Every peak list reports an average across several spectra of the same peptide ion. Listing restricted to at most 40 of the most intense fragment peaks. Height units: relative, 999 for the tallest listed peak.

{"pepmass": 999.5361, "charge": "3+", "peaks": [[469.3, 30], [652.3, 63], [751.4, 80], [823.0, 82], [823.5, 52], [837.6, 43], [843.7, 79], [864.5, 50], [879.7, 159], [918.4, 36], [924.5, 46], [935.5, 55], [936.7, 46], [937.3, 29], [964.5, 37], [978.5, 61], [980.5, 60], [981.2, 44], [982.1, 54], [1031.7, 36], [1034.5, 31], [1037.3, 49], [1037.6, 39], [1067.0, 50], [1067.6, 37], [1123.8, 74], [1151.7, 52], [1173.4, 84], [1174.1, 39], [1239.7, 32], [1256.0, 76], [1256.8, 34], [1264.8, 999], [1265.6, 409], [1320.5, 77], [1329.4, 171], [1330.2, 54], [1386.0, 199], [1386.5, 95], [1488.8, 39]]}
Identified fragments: y5 = 652.3; y6 +V = 751.4; y7 +L = 864.5; y8 +A = 935.5; y9 +V = 1034.5; y13 = 1488.8; y14^2 +R = 823.0; y15^2 +L = 879.7; y17^2 +SD = 980.5; y18^2 +L = 1037.3; y20^2 +TQ = 1151.7; y22^2 +PE = 1264.8; y23^2 +E = 1329.4; y24^2 +L = 1386.0; b4 = 469.3; b8 = 924.5; b9 +L = 1037.6; b11 +SD = 1239.7; b17^2 = 982.1; b18^2 +V = 1031.7; b19^2 +A = 1067.0; b20^2 +L = 1123.8; b21^2 +V = 1173.4
Proposed sequence: LLLEPETQLSDLRPEEVVALVNTFDR
Confidence: 99%
Modifications: none; Formula: C133H218N34O44; Theoretical neutral mass: 2995.5866 Da; Explained intensity: 67%; Bond coverage: 14 of 25; Taxon: Schizosaccharomyces pombe

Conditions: Source species: Schizosaccharomyces pombe. The technique used to fragment the peptides was CID. Expect fragment mass errors of up to 0.5 m/z.